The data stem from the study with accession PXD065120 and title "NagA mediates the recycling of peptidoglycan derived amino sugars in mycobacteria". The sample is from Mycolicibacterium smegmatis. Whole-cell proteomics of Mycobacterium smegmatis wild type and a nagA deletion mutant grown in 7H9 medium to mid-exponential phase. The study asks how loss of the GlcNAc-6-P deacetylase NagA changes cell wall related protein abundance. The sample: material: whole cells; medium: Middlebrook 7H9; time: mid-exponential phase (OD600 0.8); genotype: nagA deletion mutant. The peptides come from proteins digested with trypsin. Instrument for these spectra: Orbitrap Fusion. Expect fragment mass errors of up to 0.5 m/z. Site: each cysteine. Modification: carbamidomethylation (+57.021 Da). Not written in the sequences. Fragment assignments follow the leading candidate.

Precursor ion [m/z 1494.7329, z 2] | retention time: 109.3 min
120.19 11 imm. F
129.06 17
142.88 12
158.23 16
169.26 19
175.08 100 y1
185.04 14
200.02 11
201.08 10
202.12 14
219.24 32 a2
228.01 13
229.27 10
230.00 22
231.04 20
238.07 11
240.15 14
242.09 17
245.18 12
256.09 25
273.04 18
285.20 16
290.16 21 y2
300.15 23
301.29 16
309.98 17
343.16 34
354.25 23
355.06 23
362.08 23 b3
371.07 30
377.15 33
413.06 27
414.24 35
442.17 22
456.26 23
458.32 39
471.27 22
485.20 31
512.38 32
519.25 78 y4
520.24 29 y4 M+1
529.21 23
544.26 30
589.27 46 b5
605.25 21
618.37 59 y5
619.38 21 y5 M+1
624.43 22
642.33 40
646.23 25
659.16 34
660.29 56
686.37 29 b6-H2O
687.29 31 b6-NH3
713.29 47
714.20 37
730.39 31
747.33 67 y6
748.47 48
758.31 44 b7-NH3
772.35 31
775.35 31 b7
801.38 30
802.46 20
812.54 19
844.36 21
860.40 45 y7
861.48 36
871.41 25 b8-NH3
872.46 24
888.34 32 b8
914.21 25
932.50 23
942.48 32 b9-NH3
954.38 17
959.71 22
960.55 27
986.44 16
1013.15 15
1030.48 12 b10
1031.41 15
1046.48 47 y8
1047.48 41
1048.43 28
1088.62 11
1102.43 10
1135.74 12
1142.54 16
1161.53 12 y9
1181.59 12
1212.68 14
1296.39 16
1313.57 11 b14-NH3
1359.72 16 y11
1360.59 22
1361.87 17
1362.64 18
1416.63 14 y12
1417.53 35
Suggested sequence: VFDNLDALAAAAGTELGPTDWLEVTQDR [99%]
Formula: C131H202N34O46; Monoisotopic mass: 2987.4512 Da; Explained intensity: 33%; Bonds covered: 15 of 27; Protein: MaoC-like dehydratase (MSMEI_2149, I7G7I0); Residues: 3-30; Species: Mycolicibacterium smegmatis